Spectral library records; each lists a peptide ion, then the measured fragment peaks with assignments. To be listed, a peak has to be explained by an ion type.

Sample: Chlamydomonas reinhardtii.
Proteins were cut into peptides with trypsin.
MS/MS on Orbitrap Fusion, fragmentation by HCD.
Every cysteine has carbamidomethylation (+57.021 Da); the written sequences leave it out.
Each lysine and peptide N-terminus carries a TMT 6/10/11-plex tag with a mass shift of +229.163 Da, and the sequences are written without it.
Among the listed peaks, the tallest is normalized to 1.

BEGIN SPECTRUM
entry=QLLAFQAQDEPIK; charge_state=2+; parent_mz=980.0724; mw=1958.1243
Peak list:
1375.742 0.10 = y10
1373.734 0.08 = b10
1345.730 0.02 = a10
1304.710 0.14 = y9
1244.686 0.23 = b9
1227.651 0.03 = b9-NH3
1157.641 0.14 = y8
1140.616 0.07 = y8-NH3
1139.634 0.03 = y8-H2O
1129.660 0.10 = b8
1029.580 0.28 = y7
1001.603 0.17 = b7
971.563 0.27 = p-NH3++
971.070 0.10 = p-H2O++
958.543 0.18 = y6
941.518 0.05 = y6-NH3
940.529 0.03 = y6-H2O
930.565 0.33 = b6
902.562 0.06 = a6
830.484 0.21 = y5
802.505 0.35 = b5
774.512 0.08 = a5
715.457 0.53 = y4
697.445 0.18 = y4-H2O
655.436 0.71 = b4
627.442 0.04 = a4
586.414 1.00 = y3
584.398 0.74 = b3
556.404 0.08 = a3
489.359 0.04 = y2
471.313 0.62 = b2
443.319 0.10 = a2
376.276 0.57 = y1
358.229 0.60 = b1
347.171 0.02 = internal-AFQ
330.234 0.16 = a1
276.136 0.02 = internal-FQ
230.170 0.44 = cleaved tag
120.081 0.02 = F immonium
END SPECTRUM
Match probability: 0.99

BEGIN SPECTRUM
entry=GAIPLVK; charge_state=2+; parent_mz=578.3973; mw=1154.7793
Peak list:
869.607 0.03 = y6
798.566 0.11 = y5
685.483 1.00 = y4
681.452 0.11 = b5
653.458 0.02 = a5
588.435 0.02 = y3
569.393 0.02 = p-H2O++
475.344 0.09 = y2
471.313 0.64 = b3
443.319 0.17 = a3
376.276 0.33 = y1
358.229 0.33 = b2
343.248 0.03 = y4++
330.234 0.07 = a2
287.191 0.04 = b1
230.171 0.22 = cleaved tag
211.145 0.02 = internal-IP
183.149 0.02 = internal-IP-CO
END SPECTRUM
Match probability: 0.99